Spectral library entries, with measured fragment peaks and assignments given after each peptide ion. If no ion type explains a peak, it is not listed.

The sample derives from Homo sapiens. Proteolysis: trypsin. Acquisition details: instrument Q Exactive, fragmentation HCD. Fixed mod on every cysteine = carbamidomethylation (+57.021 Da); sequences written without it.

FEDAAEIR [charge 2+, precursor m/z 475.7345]
(120.082,100.00) <immonium F>
(175.120,17.04) <y1>
(245.080,2.42) <ED internal>
(249.125,37.23) <a2>
(271.181,3.67) <y2-NH3>
(277.120,12.55) <b2>
(288.205,19.34) <y2>
(387.154,4.39) <EDAA internal>
(392.147,4.89) <b3>
(417.248,3.87) <y3>
(488.286,10.97) <y4>
(559.324,19.90) <y5>
(657.318,3.65) <y6-NH3>
(674.351,67.82) <y6>
(785.378,7.60) <y7-H2O>
(803.393,28.27) <y7>
Reliability: near certain